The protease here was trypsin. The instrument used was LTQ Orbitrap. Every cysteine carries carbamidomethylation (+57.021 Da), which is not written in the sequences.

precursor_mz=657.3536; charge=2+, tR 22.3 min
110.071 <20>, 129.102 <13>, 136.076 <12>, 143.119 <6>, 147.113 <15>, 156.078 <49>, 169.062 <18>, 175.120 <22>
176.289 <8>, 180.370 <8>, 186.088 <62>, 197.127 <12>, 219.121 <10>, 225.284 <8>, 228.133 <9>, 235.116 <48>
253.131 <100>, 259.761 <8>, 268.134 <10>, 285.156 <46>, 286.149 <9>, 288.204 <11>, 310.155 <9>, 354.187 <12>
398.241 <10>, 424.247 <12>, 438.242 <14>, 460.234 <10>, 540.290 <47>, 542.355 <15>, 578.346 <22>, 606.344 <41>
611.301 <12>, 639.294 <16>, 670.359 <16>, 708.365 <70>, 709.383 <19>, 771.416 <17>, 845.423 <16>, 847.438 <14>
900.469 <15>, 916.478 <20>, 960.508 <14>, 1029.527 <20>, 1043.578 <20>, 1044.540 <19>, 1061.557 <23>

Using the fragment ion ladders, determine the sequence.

The precursor's neutral mass is 1312.693 Da, given m/z 657.3536 and charge 2+.

y series, C-terminal residue first, counted from water plus a proton (19.018):
y1 156.078: +137.060 = H
y2 253.131: +97.053 = P
y? 708.365: +455.234 = a stretch that the mass alone does not identify
y? 845.423: +137.058 = H
y? 916.478: +71.055 = A
What is left from the last y ion to MH+: 397.22 = a stretch that the mass alone does not identify

b ions: N-terminus first, starting mass one proton (1.007):
b2 186.088: +185.081 = tentatively A + N, or G + Q, order unknown
b3 285.156: +99.068 = V
b4 398.241: +113.085 = L/I
b6 606.344: +208.103 = tentatively A + H, order unknown
b? 847.438: +241.094 = a stretch that the mass alone does not identify
b? 960.508: +113.070 = L/I
b? 1061.557: +101.049 = T
Whole peptide (MH+, less water) minus the last b ion: 234.13 = a stretch that the mass alone does not identify

The steps fix [gap 185.081]VLAH[gap 241.094]LTPH, where a mass stands for residues that they leave open. L stands for leucine or isoleucine, which have the same mass.

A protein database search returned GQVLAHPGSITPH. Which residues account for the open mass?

185.081 Da is GQ, whose residues add up to 185.080.
241.094 Da is PGS, whose residues add up to 241.106.
The peptide's calculated mass is 1312.689 Da.

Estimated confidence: 99%
Identified fragments:
110.07: immonium H
156.08: y1
169.06: b2-NH3
186.09: b2
228.13: QV internal
253.13: y2
268.13: b3-NH3
285.16: b3
398.24: b4
578.35: a6
606.34: b6
708.37: y7
845.42: y8
847.44: b9
916.48: y9
960.51: b10
1043.58: b11-H2O
1044.54: b11-NH3
1061.56: b11